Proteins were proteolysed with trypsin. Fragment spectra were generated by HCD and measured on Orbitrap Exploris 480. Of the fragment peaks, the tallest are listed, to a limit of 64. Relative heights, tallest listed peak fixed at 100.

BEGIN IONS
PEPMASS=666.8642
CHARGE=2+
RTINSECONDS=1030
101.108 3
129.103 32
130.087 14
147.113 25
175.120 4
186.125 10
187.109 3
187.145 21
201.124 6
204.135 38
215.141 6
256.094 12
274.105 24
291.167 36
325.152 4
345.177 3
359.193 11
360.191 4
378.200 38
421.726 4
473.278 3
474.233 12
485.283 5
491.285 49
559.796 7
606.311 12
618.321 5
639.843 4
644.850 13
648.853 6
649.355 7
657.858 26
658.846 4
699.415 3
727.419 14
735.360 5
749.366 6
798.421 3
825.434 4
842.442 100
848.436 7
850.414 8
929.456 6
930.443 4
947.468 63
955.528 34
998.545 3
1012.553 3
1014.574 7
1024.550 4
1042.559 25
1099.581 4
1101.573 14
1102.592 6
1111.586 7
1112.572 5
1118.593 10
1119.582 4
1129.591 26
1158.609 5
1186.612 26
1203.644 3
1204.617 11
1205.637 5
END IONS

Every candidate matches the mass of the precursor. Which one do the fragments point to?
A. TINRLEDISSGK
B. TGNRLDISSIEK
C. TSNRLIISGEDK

A, which is TINRLEDISSGK.

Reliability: firm, 99%
Fragment assignments:
842.442: b7
491.285: y5
204.135: y2
378.200: y4
291.167: y3
955.528: b8
129.103: y1-18
1186.612: b11
657.858: precursor-18^2+
1129.591: b10
147.113: y1
1042.559: b9
187.145: a2
727.419: b6
1101.573: y10-17
130.087: y1-17
606.311: y6
186.125: y2-18
1118.593: y10
1111.586: b10-18
848.436: y8
559.796: y10^2+
215.141: b2
201.124: internal-IS
485.283: b4
735.360: y7
1112.572: b10-17
421.726: b7^2+
360.191: y4-18
1024.550: b9-18
699.415: a6
187.109: y2-17
473.278: y5-18
101.108: immonium K
345.177: internal-ISSG
Apparently also in the isolation window: ASDIPTMTGNAQK, 2+, precursor 667.33. Ions: b3 274.105, y6 618.321, y7 749.366, y8 850.414, y9 947.468